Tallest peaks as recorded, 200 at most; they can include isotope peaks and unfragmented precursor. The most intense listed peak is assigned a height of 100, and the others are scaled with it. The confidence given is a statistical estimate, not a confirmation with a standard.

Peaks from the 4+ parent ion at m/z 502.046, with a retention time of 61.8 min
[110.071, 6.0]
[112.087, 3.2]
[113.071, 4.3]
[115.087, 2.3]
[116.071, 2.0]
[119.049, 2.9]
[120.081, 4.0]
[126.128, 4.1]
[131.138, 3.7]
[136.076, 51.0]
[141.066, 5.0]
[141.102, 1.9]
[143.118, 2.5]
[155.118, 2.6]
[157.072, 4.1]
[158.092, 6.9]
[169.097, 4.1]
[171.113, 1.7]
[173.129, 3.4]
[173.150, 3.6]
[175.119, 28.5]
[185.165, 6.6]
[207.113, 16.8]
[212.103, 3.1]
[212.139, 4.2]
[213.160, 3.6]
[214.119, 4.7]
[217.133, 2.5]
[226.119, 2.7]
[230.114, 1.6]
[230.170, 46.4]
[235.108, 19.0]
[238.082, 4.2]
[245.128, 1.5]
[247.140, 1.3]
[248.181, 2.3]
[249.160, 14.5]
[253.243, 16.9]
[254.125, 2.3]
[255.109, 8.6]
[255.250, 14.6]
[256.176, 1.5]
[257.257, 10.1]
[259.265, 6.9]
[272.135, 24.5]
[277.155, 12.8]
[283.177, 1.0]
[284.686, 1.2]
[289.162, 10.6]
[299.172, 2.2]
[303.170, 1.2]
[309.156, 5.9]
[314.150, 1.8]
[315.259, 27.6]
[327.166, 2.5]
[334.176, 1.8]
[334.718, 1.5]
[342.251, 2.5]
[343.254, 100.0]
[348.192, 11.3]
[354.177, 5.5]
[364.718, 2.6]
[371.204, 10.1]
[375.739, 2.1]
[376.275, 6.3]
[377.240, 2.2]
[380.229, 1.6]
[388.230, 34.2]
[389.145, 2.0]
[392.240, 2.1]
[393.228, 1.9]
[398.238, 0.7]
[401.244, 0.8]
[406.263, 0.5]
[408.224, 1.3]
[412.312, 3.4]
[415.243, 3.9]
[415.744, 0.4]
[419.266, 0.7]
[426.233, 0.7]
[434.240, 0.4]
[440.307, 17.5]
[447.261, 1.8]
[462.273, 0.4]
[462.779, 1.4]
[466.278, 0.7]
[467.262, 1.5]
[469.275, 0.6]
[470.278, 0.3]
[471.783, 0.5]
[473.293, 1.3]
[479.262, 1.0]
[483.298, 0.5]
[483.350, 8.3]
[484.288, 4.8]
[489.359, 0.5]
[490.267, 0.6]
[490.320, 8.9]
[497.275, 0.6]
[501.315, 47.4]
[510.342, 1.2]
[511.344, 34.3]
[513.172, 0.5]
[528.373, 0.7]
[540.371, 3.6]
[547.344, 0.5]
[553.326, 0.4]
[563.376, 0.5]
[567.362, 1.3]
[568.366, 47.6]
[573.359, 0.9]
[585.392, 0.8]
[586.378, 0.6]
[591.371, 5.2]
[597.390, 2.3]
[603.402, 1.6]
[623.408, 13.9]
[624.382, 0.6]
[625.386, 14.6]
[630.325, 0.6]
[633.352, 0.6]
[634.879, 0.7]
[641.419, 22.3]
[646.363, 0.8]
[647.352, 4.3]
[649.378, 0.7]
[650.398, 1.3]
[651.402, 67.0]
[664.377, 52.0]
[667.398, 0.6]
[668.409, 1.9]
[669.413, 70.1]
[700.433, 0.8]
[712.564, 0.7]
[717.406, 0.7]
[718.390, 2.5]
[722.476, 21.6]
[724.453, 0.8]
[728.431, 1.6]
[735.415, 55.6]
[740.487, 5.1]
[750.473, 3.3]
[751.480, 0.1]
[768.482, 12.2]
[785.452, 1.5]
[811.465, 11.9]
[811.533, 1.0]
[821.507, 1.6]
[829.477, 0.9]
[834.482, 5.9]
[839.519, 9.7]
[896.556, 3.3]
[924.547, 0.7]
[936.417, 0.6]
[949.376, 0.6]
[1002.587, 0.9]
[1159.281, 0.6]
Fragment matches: {"110.071": "immonium H", "120.081": "immonium F", "126.128": "reporter", "131.138": "reporter", "230.170": "cleaved tag", "364.718": "b4++", "376.275": "y1", "377.240": "b1", "415.243": "b5++", "415.744": "b5++ iso1", "462.779": "b6-H2O++", "471.783": "b6++", "473.293": "y2-NH3", "490.320": "b2", "563.376": "a3", "573.359": "b3-H2O", "585.392": "y3-H2O", "586.378": "y3-NH3", "591.371": "b3", "603.402": "y3", "700.433": "a4", "728.431": "b4", "811.465": "b5-H2O", "829.477": "b5", "924.547": "b6-H2O"}
Candidate: (tmt)-FITHTIPFSEINK(tmt) (strong)
Formula: C89[13C]8H151N19[15N]2O24
Precursor neutral mass: 2004.155 Da
Residues the ladder does not order: P7-E10, I11-N12

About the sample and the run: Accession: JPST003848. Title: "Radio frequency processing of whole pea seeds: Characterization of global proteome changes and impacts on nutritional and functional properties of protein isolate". Taxon: Lathyrus oleraceus subsp. oleraceus. Sample details: material: seed protein isolate. The proteins had been digested by trypsin. Instrument | Q Exactive.